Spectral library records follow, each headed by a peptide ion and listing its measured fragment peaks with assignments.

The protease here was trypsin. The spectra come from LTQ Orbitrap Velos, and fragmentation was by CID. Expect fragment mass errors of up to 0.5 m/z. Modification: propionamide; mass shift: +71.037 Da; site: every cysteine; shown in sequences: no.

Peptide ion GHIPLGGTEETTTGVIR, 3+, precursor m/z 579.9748
288.2	4	y2
308.2	4	b3
408.1	7	?
422.9	4	?
444.3	15	y4
478.8	8	?
487.3	5	?
496.3	8	b10²⁺
507.1	6	?
537.7	4	?
545.4	12	y5
546.9	16	b11²⁺
559.6	8	?
562.1	22	?
562.8	7	?
568.1	100	?
570.6	41	?
571.3	33	?
588.5	4	?
597.4	6	b12²⁺
630.0	5	?
634.4	10	?
639.0	17	b13-H2O²⁺
646.3	9	y6
647.9	17	b13²⁺
676.3	8	?
677.0	4	?
707.1	16	y14-H2O²⁺
710.4	6	?
715.7	5	?
716.7	5	?
726.1	10	b15²⁺
733.4	8	b8
734.4	4	b8 13C
746.6	6	?
747.5	7	y7
763.6	4	?
773.6	4	?
782.7	6	?
784.6	16	?
Confidence: 0.99

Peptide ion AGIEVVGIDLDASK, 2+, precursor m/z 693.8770
371.2	6	b4
420.3	5	y4
442.3	6	a5
470.3	16	b5
524.4	4	?
533.4	5	y5
541.4	9	a6
569.4	30	b6
573.4	4	y11²⁺
579.0	4	?
586.8	4	?
587.4	4	?
626.4	13	b7
629.0	4	?
630.1	4	y12²⁺
648.4	28	y6
649.4	4	y6 13C
675.2	8	?
676.2	9	?
684.3	4	?
685.0	7	prec-H2O²⁺
739.5	15	b8
761.5	20	y7
803.7	10	?
804.6	5	?
818.5	100	y8
819.5	15	y8 13C
854.6	4	b9
857.3	4	?
859.5	4	?
868.1	7	?
904.2	4	?
917.6	54	y9
918.6	11	y9 13C
939.2	24	?
940.3	11	?
967.7	5	b10
1016.6	17	y10
1017.6	4	y10 13C
1145.6	8	y11
Confidence: 0.99

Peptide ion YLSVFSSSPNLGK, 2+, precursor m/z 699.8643
247.1	13	?
249.2	12	a2
277.0	12	b2
346.1	12	b3-H2O
388.2	18	?
445.2	23	b4-H2O
528.3	29	y5
551.3	19	?
552.6	18	?
576.1	51	?
592.2	17	b5-H2O
615.4	28	y6
617.4	13	?
622.4	15	?
649.5	14	?
681.7	17	?
682.4	10	?
688.3	13	?
689.6	12	?
690.7	29	prec-H2O²⁺
709.4	26	?
710.4	16	?
780.5	41	?
781.5	22	?
789.4	67	y8
790.4	13	y8 13C
909.5	41	?
910.5	29	?
936.5	100	y9
937.5	24	y9 13C
1009.5	9	?
1035.5	12	y10
1037.5	28	?
1038.5	27	?
1122.6	53	y11
1123.6	19	y11 13C
1150.6	19	?
1151.6	16	?
1164.5	12	?
1195.5	13	b11
Confidence: 0.99

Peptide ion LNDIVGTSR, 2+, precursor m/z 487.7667
175.0	5	y1
199.1	12	?
227.1	14	?
228.1	10	b2
276.1	6	?
341.1	7	?
343.2	11	b3
347.3	5	?
369.2	10	?
404.2	47	?
411.3	4	?
417.2	4	?
420.2	27	y4
428.2	7	a4
439.2	4	b4-NH3
440.2	31	?
442.2	4	?
456.2	13	b4
469.6	13	?
470.3	15	?
478.6	100	prec-H2O²⁺
479.3	11	?
517.3	30	?
519.3	33	y5
538.2	4	b5-NH3
553.3	24	?
555.4	10	b5
571.4	5	?
588.4	26	?
604.4	9	?
610.4	6	?
623.7	6	?
632.5	8	?
660.3	6	?
681.4	6	?
698.4	6	?
747.4	93	y7
748.4	37	y7 13C
860.5	4	?
861.5	4	y8
Confidence: 0.98

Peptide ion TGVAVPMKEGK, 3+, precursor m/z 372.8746
131.0	2	a2
159.0	9	b2
171.1	2	?
185.1	7	?
204.1	4	y2
213.1	12	?
229.1	5	?
230.1	2	?
258.1	6	b3
319.2	2	?
320.3	5	?
328.3	3	?
329.1	3	b4
336.3	3	?
342.2	2	?
345.3	25	y6²⁺
355.3	5	?
356.1	4	?
357.1	13	?
363.6	6	?
364.3	7	?
366.8	3	?
394.8	6	y7²⁺
402.3	3	?
403.2	5	?
430.3	57	y8²⁺
457.4	4	b9²⁺
458.3	2	?
471.5	3	?
479.9	100	y9²⁺
480.9	2	?
508.5	74	y10²⁺
515.3	3	?
516.3	12	?
517.3	3	?
533.2	33	?
631.3	3	?
632.4	2	?
689.4	11	y6
690.3	4	y6 13C
Confidence: 0.99

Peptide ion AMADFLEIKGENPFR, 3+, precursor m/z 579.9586
175.1	1	?
203.0	2	?
305.1	2	?
322.2	6	y2
333.1	1	?
350.2	3	?
405.6	2	?
424.4	1	?
480.8	2	?
536.3	2	?
545.3	2	y9²⁺
545.9	2	?
556.4	3	y14³⁺
561.3	2	?
562.3	2	?
568.5	1	?
571.8	1	?
602.1	6	y10²⁺
675.6	7	y11²⁺
719.5	1	?
733.1	14	y12²⁺
759.7	1	?
768.7	100	y13²⁺
769.5	4	?
810.4	21	?
833.9	1	?
834.5	2	?
Confidence: 0.99